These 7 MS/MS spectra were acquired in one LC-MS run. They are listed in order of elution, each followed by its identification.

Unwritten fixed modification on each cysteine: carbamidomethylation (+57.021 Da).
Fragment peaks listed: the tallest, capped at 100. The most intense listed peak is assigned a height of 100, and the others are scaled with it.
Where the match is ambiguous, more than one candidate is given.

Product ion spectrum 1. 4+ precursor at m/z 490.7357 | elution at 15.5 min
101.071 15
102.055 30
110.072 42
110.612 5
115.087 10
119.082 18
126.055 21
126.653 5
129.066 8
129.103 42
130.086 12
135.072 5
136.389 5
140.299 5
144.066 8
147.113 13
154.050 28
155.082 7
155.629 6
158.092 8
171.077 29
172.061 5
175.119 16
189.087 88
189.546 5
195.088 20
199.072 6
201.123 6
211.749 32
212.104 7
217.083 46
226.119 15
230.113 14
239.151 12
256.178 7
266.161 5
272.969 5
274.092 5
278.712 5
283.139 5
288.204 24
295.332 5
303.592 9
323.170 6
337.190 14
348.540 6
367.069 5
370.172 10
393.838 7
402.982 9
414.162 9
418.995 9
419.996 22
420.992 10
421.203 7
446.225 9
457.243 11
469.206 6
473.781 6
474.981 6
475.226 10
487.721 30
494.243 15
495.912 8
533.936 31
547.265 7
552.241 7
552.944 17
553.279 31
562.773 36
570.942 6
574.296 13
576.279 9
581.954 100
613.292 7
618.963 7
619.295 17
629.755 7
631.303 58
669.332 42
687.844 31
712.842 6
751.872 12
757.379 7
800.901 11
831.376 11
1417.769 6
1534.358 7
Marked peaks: 175.119 y1 | 574.296 y6 | 831.376 y8 | 494.243 y9²⁺ | 562.773 y10²⁺ | 631.303 y11²⁺ | 421.203 y11³⁺ | 687.844 y12²⁺ | 751.872 y13²⁺ | 533.936 y14³⁺ | 552.944 y15³⁺ | 581.954 y16³⁺ | 217.083 b2 | 158.092 y1-NH3 | 199.072 b2-H2O | 189.087 a2 | 283.139 GPQ internal | 370.172 SGPQ internal | 101.071 imm Q | 102.055 imm E | 110.072 imm H | 553.279 y15³⁺+i
Candidate: SESGPQLHHRPCPASSGR
Estimated confidence: very strong
Monoisotopic mass: 1958.9129 Da
Precursor mass error: +0.4 ppm
Protein's organism: Mus musculus
Order not shown by the fragments: S1-E2, P11-C12, P13-G17

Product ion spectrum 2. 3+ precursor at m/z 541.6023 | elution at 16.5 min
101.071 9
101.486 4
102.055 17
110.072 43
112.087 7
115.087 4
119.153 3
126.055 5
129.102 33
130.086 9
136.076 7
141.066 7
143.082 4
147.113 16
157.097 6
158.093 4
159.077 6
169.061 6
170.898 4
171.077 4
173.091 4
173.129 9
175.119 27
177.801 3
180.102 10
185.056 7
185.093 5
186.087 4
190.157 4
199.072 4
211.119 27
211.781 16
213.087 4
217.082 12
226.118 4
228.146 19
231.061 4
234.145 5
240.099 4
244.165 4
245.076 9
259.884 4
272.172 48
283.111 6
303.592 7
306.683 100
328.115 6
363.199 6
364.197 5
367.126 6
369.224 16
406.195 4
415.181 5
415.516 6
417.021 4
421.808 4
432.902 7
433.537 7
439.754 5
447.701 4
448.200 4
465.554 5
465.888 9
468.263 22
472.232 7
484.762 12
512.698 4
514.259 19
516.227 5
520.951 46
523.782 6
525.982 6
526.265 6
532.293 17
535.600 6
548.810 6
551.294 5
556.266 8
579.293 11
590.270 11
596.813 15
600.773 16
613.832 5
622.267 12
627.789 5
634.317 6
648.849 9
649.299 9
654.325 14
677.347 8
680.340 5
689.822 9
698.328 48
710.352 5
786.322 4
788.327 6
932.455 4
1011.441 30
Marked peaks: 175.119 y1 | 272.172 y2 | 369.224 y3 | 306.683 y5²⁺ | 364.197 y6²⁺ | 472.232 y8²⁺ | 433.537 y11³⁺ | 698.328 y12²⁺ | 465.888 y12³⁺ | 228.146 b2 | 551.294 b5 | 680.340 b6 | 1011.441 b9 | 627.789 b11²⁺ | 158.093 y1-NH3 | 710.352 y6-NH3 | 689.822 y12-NH3²⁺ | 211.119 b2-NH3 | 535.600 precursor-H2O³⁺ | 102.055 imm E | 112.087 imm R-NH3
Candidate: ARPPEESEDSRPPR
Estimated confidence: very strong
Monoisotopic mass: 1621.7808 Da
Precursor mass error: +2.6 ppm
Protein's organism: Mus musculus
Order not shown by the fragments: A1-R2, P4-E5, S7-E8, S10-R11

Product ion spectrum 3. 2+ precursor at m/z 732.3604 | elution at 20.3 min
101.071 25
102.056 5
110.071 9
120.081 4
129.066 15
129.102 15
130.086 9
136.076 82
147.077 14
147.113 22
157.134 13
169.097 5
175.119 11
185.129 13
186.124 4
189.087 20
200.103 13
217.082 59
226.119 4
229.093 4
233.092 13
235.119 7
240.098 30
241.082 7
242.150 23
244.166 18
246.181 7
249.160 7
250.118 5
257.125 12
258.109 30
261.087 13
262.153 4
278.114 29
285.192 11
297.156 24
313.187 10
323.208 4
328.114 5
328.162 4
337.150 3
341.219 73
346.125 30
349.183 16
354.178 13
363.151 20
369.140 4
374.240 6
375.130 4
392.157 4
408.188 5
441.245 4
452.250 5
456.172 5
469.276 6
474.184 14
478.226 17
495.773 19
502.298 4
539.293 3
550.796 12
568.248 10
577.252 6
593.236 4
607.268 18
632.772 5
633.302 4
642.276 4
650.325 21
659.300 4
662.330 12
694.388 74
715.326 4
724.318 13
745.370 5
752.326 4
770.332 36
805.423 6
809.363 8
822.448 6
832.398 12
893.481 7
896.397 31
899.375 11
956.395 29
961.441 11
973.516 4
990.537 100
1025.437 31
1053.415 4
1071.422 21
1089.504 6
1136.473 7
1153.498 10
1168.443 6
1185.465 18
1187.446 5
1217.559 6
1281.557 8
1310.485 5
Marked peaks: 147.113 y1 | 244.166 y2 | 341.219 y3 | 469.276 y4 | 694.388 y6 | 822.448 y7 | 893.481 y8 | 990.537 y9 | 495.773 y9²⁺ | 217.082 b2 | 346.125 b3 | 474.184 b4 | 642.276 b6 | 770.332 b7 | 129.102 y1-H2O | 130.086 y1-NH3 | 323.208 y3-H2O | 452.250 y4-NH3 | 805.423 y7-NH3 | 973.516 y9-NH3 | 328.114 b3-H2O | 456.172 b4-H2O | 752.326 b7-H2O | 189.087 a2 | 297.156 QPA internal | 354.178 QPQ internal | 650.325 PAQPQQ internal | 101.071 imm Q | 102.056 imm E
Candidate: SEEQPAQPQQPPK
Estimated confidence: very strong
Monoisotopic mass: 1462.7052 Da
Precursor mass error: +0.7 ppm
Protein's organism: Mus musculus
Order not shown by the fragments: S1-E2, P8-Q9
Probable co-eluting peptide: LAGAQESM(+15.99)CQQVK, charge 2, m/z 733.34; its peaks: 185.129 b2 | 242.150 b3 | 246.181 y2 | 313.187 b4 | 374.240 y3 | 441.245 b5 | 502.298 y4 | 662.330 y5 | 809.363 y6 | 896.397 y7 | 1025.437 y8 | 1153.498 y9 | 1281.557 y11

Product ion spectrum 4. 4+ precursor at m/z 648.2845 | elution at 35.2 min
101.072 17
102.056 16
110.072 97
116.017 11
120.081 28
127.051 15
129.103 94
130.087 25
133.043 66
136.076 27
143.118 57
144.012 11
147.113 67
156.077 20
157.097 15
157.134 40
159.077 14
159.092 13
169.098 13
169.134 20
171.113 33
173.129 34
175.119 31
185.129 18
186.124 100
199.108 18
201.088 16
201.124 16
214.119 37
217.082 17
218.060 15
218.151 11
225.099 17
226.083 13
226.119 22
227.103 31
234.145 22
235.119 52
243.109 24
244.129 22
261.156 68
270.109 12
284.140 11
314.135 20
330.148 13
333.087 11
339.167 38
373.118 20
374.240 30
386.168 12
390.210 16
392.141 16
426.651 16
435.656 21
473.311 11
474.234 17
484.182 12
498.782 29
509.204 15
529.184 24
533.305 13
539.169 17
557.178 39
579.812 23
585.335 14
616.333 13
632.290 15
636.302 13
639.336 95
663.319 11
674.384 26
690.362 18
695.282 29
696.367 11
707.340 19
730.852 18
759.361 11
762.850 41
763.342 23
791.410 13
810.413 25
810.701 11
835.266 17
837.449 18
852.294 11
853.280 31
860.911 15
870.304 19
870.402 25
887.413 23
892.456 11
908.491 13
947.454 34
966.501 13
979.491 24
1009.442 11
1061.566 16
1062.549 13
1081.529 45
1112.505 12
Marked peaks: 147.113 y1 | 261.156 y2 | 374.240 y3 | 473.311 y4 | 690.362 y6 | 791.410 y7 | 892.456 y8 | 979.491 y9 | 632.290 y11²⁺ | 762.850 y14²⁺ | 860.911 y16²⁺ | 810.701 y23³⁺ | 218.060 b2 | 333.087 b3 | 557.178 b5 | 392.141 b7²⁺ | 870.304 b8 | 435.656 b8²⁺ | 484.182 b9²⁺ | 129.103 y1-H2O | 130.087 y1-NH3 | 244.129 y2-NH3 | 730.852 y14-CH4SO²⁺ | 539.169 b5-H2O | 852.294 b8-H2O | 426.651 b8-H2O²⁺ | 133.043 a1 | 529.184 a5 | 314.135 PES internal | 102.056 imm E | 110.072 imm H | 120.081 imm F
Candidate: CGDSHPESPVGFGHM(+15.99)STTGCVLNK
Estimated confidence: very strong
Monoisotopic mass: 2589.1046 Da
Precursor mass error: +1.6 ppm
Protein's organism: Mus musculus
Order not shown by the fragments: S4-H5, P6-E7, G11-G13, H14-M15, G19-C20

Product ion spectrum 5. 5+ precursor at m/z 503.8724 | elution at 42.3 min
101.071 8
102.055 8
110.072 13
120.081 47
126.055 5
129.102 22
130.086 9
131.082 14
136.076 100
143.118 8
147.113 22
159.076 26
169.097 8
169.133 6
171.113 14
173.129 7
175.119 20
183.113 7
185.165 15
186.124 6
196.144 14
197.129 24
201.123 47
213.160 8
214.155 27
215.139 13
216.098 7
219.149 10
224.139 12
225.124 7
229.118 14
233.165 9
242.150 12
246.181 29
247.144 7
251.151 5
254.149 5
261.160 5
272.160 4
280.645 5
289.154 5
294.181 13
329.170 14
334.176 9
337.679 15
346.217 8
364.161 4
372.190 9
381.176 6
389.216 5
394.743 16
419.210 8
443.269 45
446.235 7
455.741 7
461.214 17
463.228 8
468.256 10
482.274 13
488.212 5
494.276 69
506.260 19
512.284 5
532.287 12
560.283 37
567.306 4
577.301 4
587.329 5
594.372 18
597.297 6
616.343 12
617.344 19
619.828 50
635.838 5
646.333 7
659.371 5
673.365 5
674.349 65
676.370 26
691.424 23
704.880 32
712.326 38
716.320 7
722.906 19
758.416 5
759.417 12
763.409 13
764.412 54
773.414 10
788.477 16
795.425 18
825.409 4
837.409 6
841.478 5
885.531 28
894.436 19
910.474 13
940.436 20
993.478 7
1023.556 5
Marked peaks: 147.113 y1 | 171.113 y3²⁺ | 594.372 y5 | 691.424 y6 | 346.217 y6²⁺ | 788.477 y7 | 394.743 y7²⁺ | 885.531 y8 | 443.269 y8²⁺ | 722.906 y13²⁺ | 482.274 y13³⁺ | 129.102 y1-H2O | 130.086 y1-NH3 | 617.344 y11-NH3²⁺ | 225.124 b2-H2O | 468.256 b4-H2O | 597.297 b5-H2O | 712.326 b6-H2O | 825.409 b7-H2O | 940.436 b8-H2O | 102.055 a1 | 215.139 a2 | 294.181 VPP internal | 364.161 PEH internal | 389.216 PPPP internal | 461.214 PPEH internal | 463.228 PEHV internal | 488.212 SRED internal | 560.283 PPEHV internal | 110.072 imm H
Candidate: ELSREDLDLPPEHVPPPPRPPK
Estimated confidence: strong
Monoisotopic mass: 2514.3231 Da
Precursor mass error: +1.0 ppm
Protein's organism: Mus musculus
Order not shown by the fragments: E1-L9, P10-V14, P18-R19
Probable co-eluting peptide: TGLSQLHNALNDVK, charge 3, m/z 503.94; its peaks: 159.076 b2 | 246.181 y2 | 272.160 b3 | 659.371 y6 | 773.414 y7 | 910.474 y8 | 1023.556 y9

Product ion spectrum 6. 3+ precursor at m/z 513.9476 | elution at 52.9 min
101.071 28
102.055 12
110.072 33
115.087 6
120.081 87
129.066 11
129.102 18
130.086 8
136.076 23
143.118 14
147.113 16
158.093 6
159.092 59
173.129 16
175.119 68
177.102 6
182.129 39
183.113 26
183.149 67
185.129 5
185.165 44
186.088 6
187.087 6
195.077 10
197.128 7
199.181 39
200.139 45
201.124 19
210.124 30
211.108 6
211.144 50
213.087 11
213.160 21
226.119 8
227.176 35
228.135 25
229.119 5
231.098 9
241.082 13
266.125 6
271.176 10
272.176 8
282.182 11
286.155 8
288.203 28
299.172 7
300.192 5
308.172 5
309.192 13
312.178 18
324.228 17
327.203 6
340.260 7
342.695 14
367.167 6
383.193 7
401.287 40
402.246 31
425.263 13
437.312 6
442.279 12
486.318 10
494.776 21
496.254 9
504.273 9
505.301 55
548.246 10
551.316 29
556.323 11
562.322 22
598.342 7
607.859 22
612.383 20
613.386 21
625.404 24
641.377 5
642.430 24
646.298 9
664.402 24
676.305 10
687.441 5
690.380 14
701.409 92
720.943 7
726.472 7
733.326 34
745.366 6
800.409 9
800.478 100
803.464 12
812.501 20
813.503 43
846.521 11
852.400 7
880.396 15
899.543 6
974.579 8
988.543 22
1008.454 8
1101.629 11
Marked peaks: 175.119 y1 | 288.203 y2 | 401.287 y3 | 642.430 y5 | 846.521 y7 | 974.579 y8 | 556.323 y9²⁺ | 641.377 y11²⁺ | 158.093 y1-NH3 | 271.176 y2-NH3 | 625.404 y5-NH3 | 241.082 b2-H2O | 548.246 b5-H2O | 676.305 b6-H2O | 733.326 b7-H2O | 367.167 b7-H2O²⁺ | 880.396 b8-H2O | 1008.454 b9-H2O | 102.055 a1 | 231.098 a2 | 308.172 GIH internal | 340.260 LLL internal | 101.071 imm Q | 110.072 imm H | 120.081 imm F
Candidate: EEGIHQGFQLLLR
Estimated confidence: very strong
Monoisotopic mass: 1538.8205 Da
Precursor mass error: +0.3 ppm
Protein's organism: Mus musculus
Order not shown by the fragments: G3-I4, G7-F8, Q9-L10
Probable co-eluting peptide: QVVWINLR, charge 2, m/z 514.31; its peaks: 228.135 b2 | 327.203 b3 | 402.246 y3 | 701.409 y5 | 800.478 y6 | 899.543 y7

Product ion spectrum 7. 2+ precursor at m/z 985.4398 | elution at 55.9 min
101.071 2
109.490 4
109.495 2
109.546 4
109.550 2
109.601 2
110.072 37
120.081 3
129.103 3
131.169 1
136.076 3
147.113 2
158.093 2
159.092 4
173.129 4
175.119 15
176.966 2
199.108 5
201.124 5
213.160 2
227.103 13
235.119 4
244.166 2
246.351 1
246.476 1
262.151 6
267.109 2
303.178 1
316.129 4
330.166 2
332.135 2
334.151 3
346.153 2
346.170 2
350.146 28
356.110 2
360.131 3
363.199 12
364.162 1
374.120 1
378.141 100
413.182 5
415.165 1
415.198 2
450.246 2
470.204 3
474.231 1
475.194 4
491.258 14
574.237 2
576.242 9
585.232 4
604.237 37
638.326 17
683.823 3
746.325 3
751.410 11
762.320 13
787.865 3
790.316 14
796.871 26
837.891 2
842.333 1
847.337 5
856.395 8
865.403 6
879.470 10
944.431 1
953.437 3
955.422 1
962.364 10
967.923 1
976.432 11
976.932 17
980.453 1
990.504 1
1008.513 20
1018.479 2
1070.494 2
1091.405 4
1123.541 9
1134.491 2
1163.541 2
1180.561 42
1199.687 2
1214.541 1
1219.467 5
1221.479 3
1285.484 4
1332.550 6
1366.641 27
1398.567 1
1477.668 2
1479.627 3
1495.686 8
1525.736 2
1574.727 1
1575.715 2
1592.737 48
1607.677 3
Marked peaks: 175.119 y1 | 262.151 y2 | 363.199 y3 | 491.258 y4 | 638.326 y5 | 751.410 y6 | 879.470 y7 | 1008.513 y8 | 1123.541 y9 | 1180.561 y10 | 1366.641 y11 | 683.823 y11²⁺ | 1495.686 y12 | 1592.737 y13 | 796.871 y13²⁺ | 865.403 y14²⁺ | 378.141 b3 | 475.194 b4 | 604.237 b5 | 790.316 b6 | 847.337 b7 | 962.364 b8 | 1091.405 b9 | 1219.467 b10 | 1332.550 b11 | 1479.627 b12 | 1607.677 b13 | 158.093 y1-NH3 | 346.170 y3-NH3 | 474.231 y4-NH3 | 990.504 y8-H2O | 1163.541 y10-NH3 | 1477.668 y12-H2O | 1574.727 y13-H2O | 1575.715 y13-NH3 | 787.865 y13-H2O²⁺ | 856.395 y14-H2O²⁺ | 360.131 b3-H2O | 350.146 a3 | 576.242 a5 | 762.320 a6 | 976.432 precursor-H2O²⁺ | 976.932 precursor-NH3²⁺ | 199.108 PE-CO internal | 227.103 PE internal | 235.119 HP internal | 267.109 EH internal | 316.129 EW internal | 346.153 EHP-H2O internal | 364.162 EHP internal | 413.182 PEW internal | 470.204 PEWG internal | 585.232 PEWGD internal | 101.071 imm Q | 110.072 imm H | 120.081 imm F | 159.092 imm W
Candidate: (-17.03)-QEHPEWGDEQLFQTSR
Estimated confidence: very strong
Monoisotopic mass: 1968.8602 Da
Precursor mass error: +2.4 ppm
Protein's organism: Mus musculus
Order not shown by the fragments: Q1-E2

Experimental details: Taxonomy: Mus musculus. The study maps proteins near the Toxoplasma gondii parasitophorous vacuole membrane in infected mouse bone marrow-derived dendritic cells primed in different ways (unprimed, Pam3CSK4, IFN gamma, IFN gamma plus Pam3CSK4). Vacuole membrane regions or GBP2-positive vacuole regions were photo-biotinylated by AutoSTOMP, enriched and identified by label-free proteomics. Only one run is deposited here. The sample: strain: T. gondii ME49 expressing GFP and luciferase; material: bone marrow-derived dendritic cells; treatment: Toxoplasma gondii infection; time: 2 h post-infection. The proteins underwent trypsin digestion. Fragmentation by HCD; spectra measured on Q Exactive HF.